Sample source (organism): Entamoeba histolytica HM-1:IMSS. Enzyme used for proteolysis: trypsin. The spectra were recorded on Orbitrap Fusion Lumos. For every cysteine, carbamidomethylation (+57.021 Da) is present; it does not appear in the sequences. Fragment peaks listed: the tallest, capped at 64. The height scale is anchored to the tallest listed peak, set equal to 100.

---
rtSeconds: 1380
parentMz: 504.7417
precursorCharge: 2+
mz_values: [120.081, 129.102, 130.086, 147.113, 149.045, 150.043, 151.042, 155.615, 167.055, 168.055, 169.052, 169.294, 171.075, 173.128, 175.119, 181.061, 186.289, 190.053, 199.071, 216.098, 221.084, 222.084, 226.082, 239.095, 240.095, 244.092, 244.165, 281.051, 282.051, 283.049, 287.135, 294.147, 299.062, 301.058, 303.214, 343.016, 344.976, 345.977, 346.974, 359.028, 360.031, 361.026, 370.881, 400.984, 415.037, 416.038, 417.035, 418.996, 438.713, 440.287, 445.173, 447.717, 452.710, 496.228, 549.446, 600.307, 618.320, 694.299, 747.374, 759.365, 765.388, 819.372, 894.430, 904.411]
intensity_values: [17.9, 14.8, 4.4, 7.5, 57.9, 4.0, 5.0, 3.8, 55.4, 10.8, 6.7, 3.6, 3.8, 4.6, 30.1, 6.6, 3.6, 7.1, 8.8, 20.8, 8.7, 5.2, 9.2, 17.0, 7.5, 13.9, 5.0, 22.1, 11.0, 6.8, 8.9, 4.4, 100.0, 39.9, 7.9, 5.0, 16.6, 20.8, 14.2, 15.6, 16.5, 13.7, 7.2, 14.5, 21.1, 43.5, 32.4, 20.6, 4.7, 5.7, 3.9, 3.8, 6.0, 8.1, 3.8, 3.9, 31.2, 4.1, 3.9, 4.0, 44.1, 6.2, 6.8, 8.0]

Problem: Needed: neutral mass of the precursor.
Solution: 1007.469 Da. Working: subtract the proton mass 1.00728 from the m/z, then multiply by 2.

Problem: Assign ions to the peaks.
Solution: 175.12 [y1+], 303.21 [y2+], 618.32 [y5+], 765.39 [y6+], 894.43 [y7+], 447.72 [y7++], 244.09 [b2+], 600.31 [y5-H2O+], 747.37 [y6-H2O+], 438.71 [y7-H2O++], 226.08 [b2-H2O+], 216.10 [a2+], 496.23 [p-NH3++], 120.08 [Imm-F]

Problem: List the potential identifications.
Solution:
1. NEFDAEKR (high)

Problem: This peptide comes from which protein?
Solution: Rab family GTPase (EHI_005460, A0A8U0WP83), residues 32 to 39.

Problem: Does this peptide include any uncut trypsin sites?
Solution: The count is 1, after K7.

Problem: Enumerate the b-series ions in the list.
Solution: b2.